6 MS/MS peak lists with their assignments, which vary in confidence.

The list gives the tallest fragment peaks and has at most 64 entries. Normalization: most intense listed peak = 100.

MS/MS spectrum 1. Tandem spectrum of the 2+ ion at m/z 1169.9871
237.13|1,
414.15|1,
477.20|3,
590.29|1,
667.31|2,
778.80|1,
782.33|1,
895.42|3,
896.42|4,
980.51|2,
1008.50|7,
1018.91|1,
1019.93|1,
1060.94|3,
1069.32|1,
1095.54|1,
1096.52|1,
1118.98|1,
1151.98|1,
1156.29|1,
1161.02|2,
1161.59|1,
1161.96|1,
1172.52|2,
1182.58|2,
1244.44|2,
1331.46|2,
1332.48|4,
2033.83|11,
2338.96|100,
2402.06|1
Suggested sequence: FASPTYDLISSGC[Carbamidomethyl]C[Carbamidomethyl]QDETC[Carbamidomethyl]K (confidence 90%)
Mods: carbamidomethylation on C13, carbamidomethylation on C14 and carbamidomethylation on C19
Elemental formula: C96H147N25O37S3
Cleavages seen: 8 of 19
Protein match: CUB and zona pellucida-like domain-containing protein 1 (Cuzd1, P70412)
Order not fixed by the main ion series: F1-A2, P4-Y6, G12-K20
Fragment ions:
  1244.44 y_10
  1331.46 y_11
  2033.83 y_17
  1060.94 y_18(2+)
  667.31 b_6
  782.33 b_7
  895.42 b_8
  1008.50 b_9
  1095.54 b_10
  1182.58 b_11
  980.51 a_9
  2338.96 precursor
  477.20 internal PTYD
  590.29 internal PTYDL

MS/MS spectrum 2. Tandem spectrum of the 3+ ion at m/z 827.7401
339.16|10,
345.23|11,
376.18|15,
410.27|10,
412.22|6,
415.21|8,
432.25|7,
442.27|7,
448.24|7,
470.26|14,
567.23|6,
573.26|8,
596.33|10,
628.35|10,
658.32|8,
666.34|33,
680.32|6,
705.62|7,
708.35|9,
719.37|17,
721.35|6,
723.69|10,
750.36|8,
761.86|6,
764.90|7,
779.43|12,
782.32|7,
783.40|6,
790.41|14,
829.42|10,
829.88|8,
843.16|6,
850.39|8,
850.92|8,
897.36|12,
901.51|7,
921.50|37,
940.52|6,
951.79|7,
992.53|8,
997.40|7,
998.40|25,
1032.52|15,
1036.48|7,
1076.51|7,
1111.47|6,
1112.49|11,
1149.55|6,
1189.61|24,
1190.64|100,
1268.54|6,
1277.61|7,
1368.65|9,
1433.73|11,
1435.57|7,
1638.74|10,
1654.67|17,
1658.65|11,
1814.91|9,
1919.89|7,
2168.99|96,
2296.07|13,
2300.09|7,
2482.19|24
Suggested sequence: ALKPPC[Carbamidomethyl]DLSMQSVEIAGTTDGIR plus a sodium ion in place of a proton (+21.982 Da), site not determined (confidence 40%)
Fragment ions:
  345.23 y_3
  719.37 y_7
  790.41 y_8
  750.36 y_14(2+)
  1036.48 y_19(2+)
  2168.99 y_20
  410.27 b_4
  448.24 b_8(2+)

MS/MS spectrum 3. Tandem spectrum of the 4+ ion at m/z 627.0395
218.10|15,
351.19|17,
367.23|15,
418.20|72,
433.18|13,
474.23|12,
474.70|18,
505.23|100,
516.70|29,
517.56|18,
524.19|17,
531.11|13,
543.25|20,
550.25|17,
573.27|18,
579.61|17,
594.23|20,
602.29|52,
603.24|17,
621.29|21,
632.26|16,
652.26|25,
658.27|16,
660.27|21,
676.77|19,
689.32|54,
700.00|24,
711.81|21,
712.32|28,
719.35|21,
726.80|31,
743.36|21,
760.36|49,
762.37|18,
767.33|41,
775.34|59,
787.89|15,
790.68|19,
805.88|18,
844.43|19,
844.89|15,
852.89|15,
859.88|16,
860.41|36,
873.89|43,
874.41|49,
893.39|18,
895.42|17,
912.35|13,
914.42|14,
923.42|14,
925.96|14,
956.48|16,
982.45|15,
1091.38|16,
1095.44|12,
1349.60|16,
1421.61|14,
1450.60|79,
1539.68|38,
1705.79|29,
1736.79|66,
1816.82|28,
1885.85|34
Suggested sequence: FNEEHIPDSPFVVPVASPSGDAR with a calcium ion in place of two protons (+37.947 Da); the site is not settled (confidence 40%)
Fragment ions:
  418.20 y_4
  505.23 y_5
  602.29 y_6
  689.32 y_7
  760.36 y_8
  956.48 y_10
  1450.60 b_12
  775.34 b_13(2+)
  1816.82 b_16
  1885.85 b_17-H2O
  367.23 internal VPVA

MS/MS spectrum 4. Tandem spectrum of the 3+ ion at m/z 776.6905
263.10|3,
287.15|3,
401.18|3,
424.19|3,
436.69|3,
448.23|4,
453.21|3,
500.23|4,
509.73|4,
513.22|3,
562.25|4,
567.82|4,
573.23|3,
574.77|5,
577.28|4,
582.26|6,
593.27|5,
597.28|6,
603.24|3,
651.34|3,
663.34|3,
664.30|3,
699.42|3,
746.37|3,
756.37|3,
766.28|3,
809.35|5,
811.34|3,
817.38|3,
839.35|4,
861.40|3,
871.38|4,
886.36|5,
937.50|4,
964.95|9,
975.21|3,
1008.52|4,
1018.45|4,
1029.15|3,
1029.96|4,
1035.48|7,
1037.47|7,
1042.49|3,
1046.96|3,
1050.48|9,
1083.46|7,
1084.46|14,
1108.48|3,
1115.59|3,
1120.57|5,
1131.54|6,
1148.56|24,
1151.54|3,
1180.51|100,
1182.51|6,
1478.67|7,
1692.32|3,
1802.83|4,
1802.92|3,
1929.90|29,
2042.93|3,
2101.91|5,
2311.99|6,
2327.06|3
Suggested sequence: unknown

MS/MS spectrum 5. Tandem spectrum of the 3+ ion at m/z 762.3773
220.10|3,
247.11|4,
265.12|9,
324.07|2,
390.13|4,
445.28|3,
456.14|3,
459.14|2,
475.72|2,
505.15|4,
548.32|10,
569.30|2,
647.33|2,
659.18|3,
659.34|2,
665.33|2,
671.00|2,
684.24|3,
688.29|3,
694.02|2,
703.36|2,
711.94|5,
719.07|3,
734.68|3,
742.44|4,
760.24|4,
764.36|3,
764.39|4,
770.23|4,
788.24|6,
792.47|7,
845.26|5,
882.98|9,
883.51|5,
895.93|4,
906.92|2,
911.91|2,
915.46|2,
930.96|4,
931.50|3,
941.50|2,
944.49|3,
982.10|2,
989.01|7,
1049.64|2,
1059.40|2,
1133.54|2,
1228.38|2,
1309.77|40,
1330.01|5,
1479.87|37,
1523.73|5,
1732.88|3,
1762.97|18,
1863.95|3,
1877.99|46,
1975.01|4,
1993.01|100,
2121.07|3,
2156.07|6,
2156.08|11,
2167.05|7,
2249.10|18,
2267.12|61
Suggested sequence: EYDDN[Ammonia-loss]GEGITIFRPLHLANK (confidence 70%)
Fragment ions:
  445.28 y_4
  792.47 y_7
  548.32 y_9(2+)
  1309.77 y_11
  711.94 y_12(2+)
  1479.87 y_13
  1762.97 y_16
  1877.99 y_17
  1993.01 y_18
  2156.07 y_19
  1975.01 y_18-H2O
  390.13 b_3-H2O
  505.15 b_4-H2O
  788.24 b_7-H2O
  845.26 b_8-H2O
  1059.40 b_10-H2O
  265.12 a_2

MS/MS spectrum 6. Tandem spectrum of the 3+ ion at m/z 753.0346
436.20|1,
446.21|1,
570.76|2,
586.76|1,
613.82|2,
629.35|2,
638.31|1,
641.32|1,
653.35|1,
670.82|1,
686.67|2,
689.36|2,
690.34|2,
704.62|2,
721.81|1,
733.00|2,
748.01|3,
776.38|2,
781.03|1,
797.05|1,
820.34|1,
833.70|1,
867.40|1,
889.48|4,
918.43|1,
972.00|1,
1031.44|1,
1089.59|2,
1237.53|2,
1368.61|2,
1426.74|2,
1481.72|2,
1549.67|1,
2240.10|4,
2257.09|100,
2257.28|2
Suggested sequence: AEDKEEESLHSIISNTEAVR (confidence 90%)
Mods: none
Elemental formula: C93H153N27O38
Cleavages seen: 6 of 19
Protein match: Heat shock protein 75 kDa, mitochondrial (Trap1, Q9CQN1)
Order not fixed by the main ion series: A1-E7, S8-L9, S11-I12, N15-R20
Fragment ions:
  689.36 y_6
  776.38 y_7
  889.48 y_8
  1089.59 y_10
  613.82 y_11(2+)
  1426.74 y_13
  1031.44 b_9
  1368.61 b_12
  1481.72 b_13
  1237.53 b_11-H2O
  2257.09 precursor

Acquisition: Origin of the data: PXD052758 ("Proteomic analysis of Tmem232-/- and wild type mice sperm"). Sample source (organism): Mus musculus. enzyme=trypsin. Acquisition instrument: timsTOF Pro. Charge deconvolution was applied to those fragments whose charge was readable.